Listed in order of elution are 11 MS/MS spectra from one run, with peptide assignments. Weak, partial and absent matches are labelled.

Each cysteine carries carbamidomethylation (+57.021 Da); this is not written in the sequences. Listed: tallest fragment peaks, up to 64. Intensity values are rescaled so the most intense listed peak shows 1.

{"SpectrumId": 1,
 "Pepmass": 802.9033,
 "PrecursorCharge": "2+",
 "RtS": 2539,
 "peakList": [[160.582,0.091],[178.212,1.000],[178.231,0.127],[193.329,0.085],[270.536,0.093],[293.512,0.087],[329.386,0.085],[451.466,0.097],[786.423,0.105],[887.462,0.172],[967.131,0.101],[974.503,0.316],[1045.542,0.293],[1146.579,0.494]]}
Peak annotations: y7 (786.423), y8 (887.462), y9 (974.503), y10 (1045.542), y11 (1146.579)
Top candidate: (+42.01)-SSK(+114.04)TASTNNIAQAR - very likely, 90%

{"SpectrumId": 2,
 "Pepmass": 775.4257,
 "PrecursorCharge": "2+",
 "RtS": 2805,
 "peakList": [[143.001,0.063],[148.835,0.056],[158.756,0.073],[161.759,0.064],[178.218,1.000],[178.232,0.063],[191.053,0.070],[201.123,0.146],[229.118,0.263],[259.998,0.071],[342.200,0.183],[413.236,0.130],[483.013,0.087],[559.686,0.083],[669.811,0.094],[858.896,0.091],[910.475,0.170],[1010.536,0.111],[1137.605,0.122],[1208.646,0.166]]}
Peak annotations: y6 (910.475), y8 (1137.605), y9 (1208.646), b2 (229.118), b3 (342.200), b4 (413.236), a2 (201.123)
Top candidate: DILAQVK(+114.04)QQHQK - very likely, 85%; or DILAQVKQQHQK(+114.04) - long shot, 5%

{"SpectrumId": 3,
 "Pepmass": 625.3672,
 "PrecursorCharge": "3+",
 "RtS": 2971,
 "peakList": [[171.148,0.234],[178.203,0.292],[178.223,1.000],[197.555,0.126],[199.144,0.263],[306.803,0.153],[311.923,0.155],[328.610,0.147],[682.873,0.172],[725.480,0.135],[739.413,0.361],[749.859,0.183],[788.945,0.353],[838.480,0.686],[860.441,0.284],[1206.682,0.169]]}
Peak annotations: y10++ (682.873), y11++ (739.413), y12++ (788.945), y13++ (838.480), b2 (199.144), a2 (171.148)
Top candidate: VVVVILDK(+114.04)EHRPVEK - likely, 75%; or VVVVILDKEHRPVEK(+114.04) - long shot, 15%

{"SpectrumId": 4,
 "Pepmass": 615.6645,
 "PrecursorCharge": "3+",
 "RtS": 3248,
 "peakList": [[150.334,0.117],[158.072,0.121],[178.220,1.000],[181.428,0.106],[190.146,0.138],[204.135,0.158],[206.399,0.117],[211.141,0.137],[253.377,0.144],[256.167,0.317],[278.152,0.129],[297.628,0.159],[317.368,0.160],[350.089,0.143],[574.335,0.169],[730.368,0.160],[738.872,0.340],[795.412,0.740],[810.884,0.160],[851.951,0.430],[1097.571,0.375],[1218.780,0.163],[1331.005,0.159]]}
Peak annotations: y2 (204.135), y8 (1097.571), y11++ (738.872), y12++ (795.412), y13++ (851.951), b3 (256.167), y11-NH3++ (730.368)
Top candidate: AALLNQHYQVNFK(+114.04)GK - very likely, 85%

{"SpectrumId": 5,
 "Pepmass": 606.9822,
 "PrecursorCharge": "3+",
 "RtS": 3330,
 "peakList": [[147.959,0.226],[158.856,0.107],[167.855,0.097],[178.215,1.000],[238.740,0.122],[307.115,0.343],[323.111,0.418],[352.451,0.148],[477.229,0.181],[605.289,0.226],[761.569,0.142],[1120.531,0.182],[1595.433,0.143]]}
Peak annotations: y4 (477.229), y5 (605.289), y8 (1120.531)
Top candidate: VQTSIAVCK(+114.04)LQACAR - toss-up, 60%

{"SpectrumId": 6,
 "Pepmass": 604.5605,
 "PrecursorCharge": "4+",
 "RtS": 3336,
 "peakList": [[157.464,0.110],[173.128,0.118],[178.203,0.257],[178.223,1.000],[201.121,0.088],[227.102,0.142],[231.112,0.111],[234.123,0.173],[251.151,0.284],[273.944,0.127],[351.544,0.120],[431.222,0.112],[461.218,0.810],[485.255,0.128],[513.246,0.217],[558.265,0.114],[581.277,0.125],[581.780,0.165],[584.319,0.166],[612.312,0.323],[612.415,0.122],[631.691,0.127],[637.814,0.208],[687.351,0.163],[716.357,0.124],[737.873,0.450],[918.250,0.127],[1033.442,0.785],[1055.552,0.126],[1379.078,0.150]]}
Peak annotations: y4 (461.218), y4++ (231.112), y9 (1033.442), y10++ (581.277), y11++ (637.814), y12++ (687.351), y13++ (737.873), b2 (251.151), b4 (513.246), b5 (612.312), a5 (584.319), internal-PE (227.102), internal-SK(+114.04)T (431.222), y10++ 13C (581.780)
Top candidate: LHDFVSK(+114.04)TVIKPESCVPCGK - very likely, 90%

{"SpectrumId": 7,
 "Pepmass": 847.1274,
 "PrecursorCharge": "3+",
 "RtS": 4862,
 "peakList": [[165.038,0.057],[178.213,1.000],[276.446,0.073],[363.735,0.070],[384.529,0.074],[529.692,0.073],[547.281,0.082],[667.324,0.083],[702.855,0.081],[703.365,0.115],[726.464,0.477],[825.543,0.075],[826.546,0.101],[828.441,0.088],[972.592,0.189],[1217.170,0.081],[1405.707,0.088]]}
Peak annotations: y5 (726.464), y5++ (363.735), y6 (825.543), y7 (972.592), b13++ (702.855)
Top candidate: QISQEHTPVALEAYFVPLVK(+114.04)R - toss-up, 60%

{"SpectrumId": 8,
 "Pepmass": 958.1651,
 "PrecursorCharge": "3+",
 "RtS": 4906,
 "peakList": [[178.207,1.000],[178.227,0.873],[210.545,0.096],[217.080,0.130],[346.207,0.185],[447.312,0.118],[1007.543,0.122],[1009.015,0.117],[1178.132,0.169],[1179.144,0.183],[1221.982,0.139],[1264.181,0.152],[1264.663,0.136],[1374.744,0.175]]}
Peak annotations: y3 (346.207), y17++ (1007.543), y20++ (1178.132), y22++ (1264.181), b2 (217.080)
Top candidate: SEETADLLAEK(+114.04)AQITEEEAKLLAQK - long shot, 30%; or SEETADLLAEKAQITEEEAK(+114.04)LLAQK - long shot, 30%

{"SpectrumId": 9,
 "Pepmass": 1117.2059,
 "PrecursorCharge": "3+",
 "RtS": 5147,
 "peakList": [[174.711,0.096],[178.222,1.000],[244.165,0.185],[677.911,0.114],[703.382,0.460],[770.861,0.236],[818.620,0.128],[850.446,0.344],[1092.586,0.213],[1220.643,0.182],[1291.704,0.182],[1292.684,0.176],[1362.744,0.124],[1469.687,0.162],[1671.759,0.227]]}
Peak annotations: y2 (244.165), y6 (703.382), y7 (850.446), y8 (1092.586), y9 (1220.643), b12 (1469.687), b13++ (770.861), b14 (1671.759)
Top candidate: ILQEYVEHQVDDAMMANAAQK(+114.04)FPFNTPK - very likely, 90%

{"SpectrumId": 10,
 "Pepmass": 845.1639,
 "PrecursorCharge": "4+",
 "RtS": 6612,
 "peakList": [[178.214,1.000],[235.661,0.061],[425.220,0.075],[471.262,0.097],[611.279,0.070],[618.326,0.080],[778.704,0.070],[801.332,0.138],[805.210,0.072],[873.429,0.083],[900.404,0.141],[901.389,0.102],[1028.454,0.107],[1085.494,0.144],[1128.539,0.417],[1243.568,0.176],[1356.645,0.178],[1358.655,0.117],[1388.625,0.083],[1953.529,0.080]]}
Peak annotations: y3 (425.220), y10 (1128.539), y11 (1243.568), y12 (1356.645), y14++ (873.429), b7 (801.332), b8 (900.404), b9 (1028.454), b10 (1085.494), internal-FK(+114.04)LD (618.326)
Top candidate: VACFHDAVQGYASLLFK(+114.04)LDPSVDFSAFMK - very likely, 90%

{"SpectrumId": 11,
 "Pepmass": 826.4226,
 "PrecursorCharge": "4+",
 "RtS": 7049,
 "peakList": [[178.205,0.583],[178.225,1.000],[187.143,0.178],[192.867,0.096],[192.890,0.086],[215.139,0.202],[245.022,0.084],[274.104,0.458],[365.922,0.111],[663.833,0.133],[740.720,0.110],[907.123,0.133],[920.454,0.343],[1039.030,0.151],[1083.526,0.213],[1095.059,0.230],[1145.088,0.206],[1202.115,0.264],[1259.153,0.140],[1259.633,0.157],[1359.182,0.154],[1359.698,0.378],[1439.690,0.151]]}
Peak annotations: y8 (920.454), y9 (1083.526), y11 (1439.690), y17++ (1095.059), y19++ (1202.115), b3 (274.104), b19+++ (740.720)
Top candidate: SGEVTLAEIDVIFKDFVNK(+114.04)YTDLDSELK - toss-up, 50%; or SGEVTLAEIDVIFK(+114.04)DFVNKYTDLDSELK - long shot, 5%

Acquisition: The material is from Homo sapiens. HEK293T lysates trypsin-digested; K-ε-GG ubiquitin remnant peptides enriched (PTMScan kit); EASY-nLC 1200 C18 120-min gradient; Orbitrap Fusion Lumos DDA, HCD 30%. The sample: strain: HEK293T; material: cells; genotype: mysterin RING finger and RZ finger mutant (H4014N/H4509A) overexpression; extract: K-ε-GG ubiquitin remnant peptide enrichment. Proteins were proteolysed with trypsin. These are HCD spectra acquired on Orbitrap Fusion Lumos.